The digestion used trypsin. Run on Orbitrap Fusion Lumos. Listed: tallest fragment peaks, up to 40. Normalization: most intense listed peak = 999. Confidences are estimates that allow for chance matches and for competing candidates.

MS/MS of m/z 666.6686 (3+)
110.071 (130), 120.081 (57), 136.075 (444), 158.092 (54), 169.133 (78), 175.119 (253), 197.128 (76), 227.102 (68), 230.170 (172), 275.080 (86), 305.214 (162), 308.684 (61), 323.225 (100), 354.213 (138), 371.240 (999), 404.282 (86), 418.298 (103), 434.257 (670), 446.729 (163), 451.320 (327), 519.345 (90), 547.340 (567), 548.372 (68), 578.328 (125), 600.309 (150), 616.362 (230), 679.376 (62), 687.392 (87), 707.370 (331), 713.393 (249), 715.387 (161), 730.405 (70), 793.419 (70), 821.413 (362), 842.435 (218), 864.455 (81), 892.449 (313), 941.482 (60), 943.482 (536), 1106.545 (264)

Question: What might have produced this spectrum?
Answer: (tmtpro)-EIC(cam)NAYTELNDPVR
Assignment confidence: 99%
Other candidates: none

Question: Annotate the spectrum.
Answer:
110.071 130 n/a
120.081 57 n/a
136.075 444 imm Y
158.092 54 y1-NH3
169.133 78 int. PV-CO
175.119 253 y1
197.128 76 int. PV
227.102 68 n/a
230.170 172 n/a
275.080 86 int. C(cam)N
305.214 162 intact tag
308.684 61 n/a
323.225 100 n/a
354.213 138 y3-NH3
371.240 999 y3
404.282 86 n/a
418.298 103 n/a
434.257 670 b1
446.729 163 n/a
451.320 327 n/a
519.345 90 a2
547.340 567 b2
548.372 68 n/a
578.328 125 n/a
600.309 150 y5
616.362 230 n/a
679.376 62 a3
687.392 87 n/a
707.370 331 b3
713.393 249 y6
715.387 161 n/a
730.405 70 n/a
793.419 70 a4
821.413 362 b4
842.435 218 y7
864.455 81 a5
892.449 313 b5
941.482 60 n/a
943.482 536 y8
1106.545 264 y9

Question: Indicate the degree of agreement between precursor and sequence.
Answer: Compared with the calculated m/z (666.6689), the error amounts to -0.5 ppm.

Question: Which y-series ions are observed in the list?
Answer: y1, y3, y5, y6, y7, y8 and y9.

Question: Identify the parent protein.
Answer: Lysine--tRNA ligase (Kars1, Q99MN1), residues 492 to 505.